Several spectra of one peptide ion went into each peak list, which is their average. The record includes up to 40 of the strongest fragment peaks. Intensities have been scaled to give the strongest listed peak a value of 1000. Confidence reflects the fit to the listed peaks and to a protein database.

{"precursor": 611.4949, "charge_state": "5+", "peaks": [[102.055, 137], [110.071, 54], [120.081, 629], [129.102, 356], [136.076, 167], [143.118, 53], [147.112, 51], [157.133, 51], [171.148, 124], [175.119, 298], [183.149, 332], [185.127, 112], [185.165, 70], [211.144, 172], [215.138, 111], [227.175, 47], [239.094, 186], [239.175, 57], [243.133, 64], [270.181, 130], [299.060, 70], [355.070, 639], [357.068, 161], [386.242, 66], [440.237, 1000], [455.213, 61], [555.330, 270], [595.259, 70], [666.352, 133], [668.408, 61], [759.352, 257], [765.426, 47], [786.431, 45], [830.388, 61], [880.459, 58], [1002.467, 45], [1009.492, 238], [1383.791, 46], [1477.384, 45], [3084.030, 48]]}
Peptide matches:
1. GVIVAMTLEEAEAAVHDMLAGN(+0.98)AFGDAGHR: 60%
2. something unlisted: 40%
Peak labels:
m/z 102.055: imm. E
m/z 110.071: imm. H
m/z 120.081: imm. F
m/z 129.102: a2
m/z 157.133: int(LA-CO)
m/z 175.119: y1
m/z 185.127: int(LA)
m/z 215.138: int(TL)
m/z 243.133: int(LE)
m/z 270.181: b3
m/z 440.237: y4
m/z 595.259: y6-NH3
m/z 759.352: y7
m/z 830.388: y8

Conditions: This sample is of Escherichia coli origin. Fragmentation = HCD.